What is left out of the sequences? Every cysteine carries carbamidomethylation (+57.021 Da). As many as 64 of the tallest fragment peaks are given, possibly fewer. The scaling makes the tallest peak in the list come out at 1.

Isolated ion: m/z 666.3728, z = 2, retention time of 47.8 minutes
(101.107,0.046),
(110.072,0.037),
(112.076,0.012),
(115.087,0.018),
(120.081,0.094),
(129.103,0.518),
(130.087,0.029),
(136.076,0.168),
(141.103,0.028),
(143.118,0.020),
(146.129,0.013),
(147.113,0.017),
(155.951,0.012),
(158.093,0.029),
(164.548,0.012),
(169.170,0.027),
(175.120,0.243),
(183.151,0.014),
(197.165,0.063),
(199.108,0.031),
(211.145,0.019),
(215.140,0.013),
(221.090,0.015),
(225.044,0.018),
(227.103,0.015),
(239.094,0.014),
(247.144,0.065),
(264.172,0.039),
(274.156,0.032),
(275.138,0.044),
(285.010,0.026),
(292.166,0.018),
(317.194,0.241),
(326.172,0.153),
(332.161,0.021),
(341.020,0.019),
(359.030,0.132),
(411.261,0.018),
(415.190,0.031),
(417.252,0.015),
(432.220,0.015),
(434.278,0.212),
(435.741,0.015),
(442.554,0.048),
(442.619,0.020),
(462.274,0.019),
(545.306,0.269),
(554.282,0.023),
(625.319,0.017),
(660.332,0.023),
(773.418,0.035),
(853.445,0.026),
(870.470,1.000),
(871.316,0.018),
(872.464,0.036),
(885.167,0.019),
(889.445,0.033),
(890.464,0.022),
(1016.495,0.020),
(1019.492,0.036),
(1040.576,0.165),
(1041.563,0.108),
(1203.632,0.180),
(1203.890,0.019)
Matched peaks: 870.47 y8, 545.31 y5, 175.12 y1, 317.19 y3, 434.28 a4, 1203.63 y11, 136.08 imm Y, 1040.58 y10, 326.17 internal-PLD, 101.11 a1, 275.14 b2-NH3, 264.17 a2, 773.42 y7, 274.16 b2-H2O, 415.19 y4-NH3, 158.09 y1-NH3, 853.45 y8-NH3, 660.33 y6, 554.28 internal-PLDID, 332.16 b3-NH3, 211.15 internal-IP, 462.27 b4, 292.17 b2, 625.32 internal-PLDIDA, 435.74 y8^2, 432.22 y4, 183.15 internal-IP-CO
Candidate: KYGIPLDIDAAR
Confidence in the match: 99%
Modified residues: none; Precursor mass error: +4.9 ppm; Intensity explained: 65%; From protein: Tryptophanase (tnaA, A0AAE6M6Z0); Residues: 207-218; Order not fixed by the main ion series: G3-I4

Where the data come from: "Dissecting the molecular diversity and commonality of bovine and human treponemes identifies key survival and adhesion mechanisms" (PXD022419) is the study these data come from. Experimental condition: material: cell pellet. The proteins underwent trypsin digestion. Data were collected on Q Exactive.